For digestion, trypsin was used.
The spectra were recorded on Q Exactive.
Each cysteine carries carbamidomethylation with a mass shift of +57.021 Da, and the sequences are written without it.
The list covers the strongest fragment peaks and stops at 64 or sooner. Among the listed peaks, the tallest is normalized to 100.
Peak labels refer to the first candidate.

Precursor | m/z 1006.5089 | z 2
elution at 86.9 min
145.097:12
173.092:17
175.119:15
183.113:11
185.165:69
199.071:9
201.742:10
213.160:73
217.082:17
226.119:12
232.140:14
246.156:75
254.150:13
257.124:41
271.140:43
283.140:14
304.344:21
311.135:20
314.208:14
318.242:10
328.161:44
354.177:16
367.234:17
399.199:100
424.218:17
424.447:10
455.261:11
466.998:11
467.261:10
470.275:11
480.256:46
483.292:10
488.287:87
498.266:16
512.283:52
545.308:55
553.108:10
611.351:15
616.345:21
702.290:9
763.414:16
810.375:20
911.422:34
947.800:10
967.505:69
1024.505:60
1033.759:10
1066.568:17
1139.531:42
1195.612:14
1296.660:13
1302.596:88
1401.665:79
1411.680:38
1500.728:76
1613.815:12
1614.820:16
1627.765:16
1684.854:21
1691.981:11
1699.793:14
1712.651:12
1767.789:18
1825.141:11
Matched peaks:
m/z 175.119: y1
m/z 232.140: y2
m/z 480.256: y4
m/z 810.375: y7
m/z 911.422: y8
m/z 1024.505: y9
m/z 1139.531: y10
m/z 1302.596: y11
m/z 1401.665: y12
m/z 1500.728: y13
m/z 1613.815: y14
m/z 1684.854: y15
m/z 257.124: b3
m/z 328.161: b4
m/z 399.199: b5
m/z 512.283: b6
m/z 611.351: b7
m/z 311.135: b4-17
m/z 185.165: int IV-28
m/z 199.071: int DT-18
m/z 213.160: int IV
m/z 217.082: int DT
m/z 271.140: int AQA
m/z 1614.820: y14+i
Best match: GAQAAIVVYDITSQDTFGR 0.99
Molecular formula: C88H138N24O30 | Mass error: +1.1 ppm | Matched intensity: 56% | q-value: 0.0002 | Precursor neutral mass: 2011.003 Da